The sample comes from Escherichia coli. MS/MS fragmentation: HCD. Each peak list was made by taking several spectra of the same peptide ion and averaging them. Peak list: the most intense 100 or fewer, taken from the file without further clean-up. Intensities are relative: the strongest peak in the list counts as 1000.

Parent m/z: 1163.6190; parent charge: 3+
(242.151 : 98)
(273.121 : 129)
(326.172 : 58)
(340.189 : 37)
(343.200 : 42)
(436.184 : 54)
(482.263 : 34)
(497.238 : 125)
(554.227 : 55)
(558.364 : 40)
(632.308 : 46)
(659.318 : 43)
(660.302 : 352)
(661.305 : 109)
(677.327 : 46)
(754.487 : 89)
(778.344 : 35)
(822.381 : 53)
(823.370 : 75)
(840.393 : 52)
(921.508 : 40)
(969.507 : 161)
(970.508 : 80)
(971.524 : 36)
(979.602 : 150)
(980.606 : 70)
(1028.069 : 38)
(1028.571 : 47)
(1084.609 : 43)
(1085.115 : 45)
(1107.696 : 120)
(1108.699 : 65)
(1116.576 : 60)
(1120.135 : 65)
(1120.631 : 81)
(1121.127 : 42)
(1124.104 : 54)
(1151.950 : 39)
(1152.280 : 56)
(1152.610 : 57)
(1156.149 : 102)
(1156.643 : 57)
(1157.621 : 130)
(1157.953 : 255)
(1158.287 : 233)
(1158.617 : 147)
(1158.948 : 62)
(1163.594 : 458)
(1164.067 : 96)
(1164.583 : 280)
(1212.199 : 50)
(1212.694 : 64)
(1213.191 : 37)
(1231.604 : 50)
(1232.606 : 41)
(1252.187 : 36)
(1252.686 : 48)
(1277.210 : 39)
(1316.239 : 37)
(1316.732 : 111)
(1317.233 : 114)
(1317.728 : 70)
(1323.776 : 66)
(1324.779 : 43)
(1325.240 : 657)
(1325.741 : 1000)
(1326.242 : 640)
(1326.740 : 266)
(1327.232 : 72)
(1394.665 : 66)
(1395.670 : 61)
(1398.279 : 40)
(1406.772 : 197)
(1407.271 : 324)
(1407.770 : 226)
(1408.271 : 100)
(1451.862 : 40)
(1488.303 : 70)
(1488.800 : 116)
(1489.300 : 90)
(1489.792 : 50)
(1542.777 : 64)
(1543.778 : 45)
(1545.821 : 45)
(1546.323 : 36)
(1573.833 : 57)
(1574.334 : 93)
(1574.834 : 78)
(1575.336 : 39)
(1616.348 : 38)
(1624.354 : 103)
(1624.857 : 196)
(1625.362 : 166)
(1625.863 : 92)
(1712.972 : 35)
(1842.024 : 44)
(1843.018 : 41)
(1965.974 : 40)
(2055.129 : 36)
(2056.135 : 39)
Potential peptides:
- QITGNYYPELAALNVENFKTDKPQPVNALLK (prob. 99%)
PTMs: none
Explained intensity: 77%
Source protein: Outer membrane protein TolC (tolC, P02930)
Protein positions: 206-236
Taxon: Escherichia coli
Order taken from the database: Q1-I2, G4-N5, P8-E9, L10-A11, N14-V15, N17-F18, T20-D21, P23-Q24, P25-V26, N27-K31
Fragment matches: y24++ iso1 at 1325.741 | y24++ at 1325.240 | y24++ iso2 at 1326.242 | b6-NH3+ at 660.302 | y25++ iso1 at 1407.271 | y24++ iso3 at 1326.740 | prec-H2O+++ iso1 at 1157.953 | prec-H2O+++ iso2 at 1158.287 | y25++ iso2 at 1407.770 | y25++ at 1406.772 | y29++ iso1 at 1624.857 | y29++ iso2 at 1625.362 | y9+ at 979.602 | prec-H2O+++ iso3 at 1158.617 | prec-H2O+++ at 1157.621 | TGN internal at 273.121 | b5-NH3+ at 497.238 | y10+ at 1107.696 | y26++ iso1 at 1488.800 | y24-NH3++ iso1 at 1317.233 | y24-NH3++ at 1316.732 | b6-NH3+ iso1 at 661.305 | y29++ at 1624.354 | y25++ iso3 at 1408.271 | b2+ at 242.151 | y28++ iso1 at 1574.334 | y29++ iso3 at 1625.863 | y26++ iso2 at 1489.300 | y7+ at 754.487 | y20++ iso1 at 1120.631 | y28++ iso2 at 1574.834 | b7-NH3+ at 823.370 | y24-NH3++ iso2 at 1317.728 | y26++ at 1488.303 | y9+ iso1 at 980.606 | y12+ at 1323.776 | y20++ at 1120.135 | y10+ iso1 at 1108.699 | y22++ iso1 at 1212.694 | b3-NH3+ at 326.172 | y28++ at 1573.833 | TGNY internal at 436.184 | b7-H2O+ at 822.381 | b7+ at 840.393 | y22++ at 1212.199 | y26++ iso3 at 1489.792 | y18++ iso1 at 1028.571 | b6+ at 677.327 | y19++ iso1 at 1085.115 | y16+ at 1842.024 | y19++ at 1084.609 | y12+ iso1 at 1324.779 | b6-H2O+ at 659.318 | y20++ iso2 at 1121.127 | b3+ at 343.200 | y16+ iso1 at 1843.018 | y5+ at 558.364 | y16++ at 921.508 | y13+ at 1451.862 | y28++ iso3 at 1575.336 | y18+ iso1 at 2056.135 | y18++ at 1028.069 | y22++ iso2 at 1213.191 | y24-H2O++ at 1316.239 | PEL internal at 340.189 | y18+ at 2055.129 | y15+ at 1712.972 | PELAA internal at 482.263